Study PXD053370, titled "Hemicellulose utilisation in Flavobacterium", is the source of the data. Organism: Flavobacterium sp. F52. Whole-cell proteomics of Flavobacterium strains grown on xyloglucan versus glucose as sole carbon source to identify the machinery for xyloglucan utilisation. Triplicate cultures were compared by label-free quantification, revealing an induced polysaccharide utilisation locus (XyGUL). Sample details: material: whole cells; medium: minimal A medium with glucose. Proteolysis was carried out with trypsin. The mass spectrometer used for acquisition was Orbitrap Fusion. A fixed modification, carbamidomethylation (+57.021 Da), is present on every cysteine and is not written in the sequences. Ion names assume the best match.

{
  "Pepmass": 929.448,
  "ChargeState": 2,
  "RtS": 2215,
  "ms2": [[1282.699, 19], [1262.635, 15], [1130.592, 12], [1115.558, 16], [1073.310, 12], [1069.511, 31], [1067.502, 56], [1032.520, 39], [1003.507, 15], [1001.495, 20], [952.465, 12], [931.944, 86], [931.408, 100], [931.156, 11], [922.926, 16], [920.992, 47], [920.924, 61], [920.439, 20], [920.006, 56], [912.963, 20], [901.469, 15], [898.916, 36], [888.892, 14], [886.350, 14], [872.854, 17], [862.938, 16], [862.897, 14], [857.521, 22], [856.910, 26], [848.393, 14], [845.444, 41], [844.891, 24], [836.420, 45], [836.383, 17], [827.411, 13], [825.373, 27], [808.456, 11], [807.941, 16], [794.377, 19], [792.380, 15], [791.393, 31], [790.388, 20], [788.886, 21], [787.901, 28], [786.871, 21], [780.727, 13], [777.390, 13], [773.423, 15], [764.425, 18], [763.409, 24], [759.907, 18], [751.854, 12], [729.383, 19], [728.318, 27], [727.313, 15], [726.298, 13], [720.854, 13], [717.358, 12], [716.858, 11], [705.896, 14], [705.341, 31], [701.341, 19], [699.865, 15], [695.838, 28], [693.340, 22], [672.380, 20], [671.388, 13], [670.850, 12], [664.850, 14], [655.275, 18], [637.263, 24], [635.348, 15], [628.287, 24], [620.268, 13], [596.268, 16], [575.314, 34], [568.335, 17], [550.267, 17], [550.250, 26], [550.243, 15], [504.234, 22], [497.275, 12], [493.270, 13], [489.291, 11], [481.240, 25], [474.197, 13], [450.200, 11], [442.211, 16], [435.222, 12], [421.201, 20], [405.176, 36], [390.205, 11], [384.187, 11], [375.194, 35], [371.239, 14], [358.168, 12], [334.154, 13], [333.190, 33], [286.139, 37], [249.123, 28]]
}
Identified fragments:
920.924	prec-NH3^2+
836.420	y13^2+
286.139	b3
375.194	y3
705.341	y11^2+
763.409	y6
786.871	y12^2+
920.439	prec-H2O^2+
1115.558	y9
596.268	b5
635.348	y5
1262.635	y10
827.411	y13-H2O^2+
358.168	y3-NH3
Proposed peptides:
1. ADVYFFNTHQFINNK | 99%
Mods: none
Intensity explained: 16%
Bonds covered: 8 of 14
From protein: SPFH domain / Band 7 family protein (BB050_02914, A0AAC9D108)
Protein positions: 87-101
Neutral mass: 1856.881 Da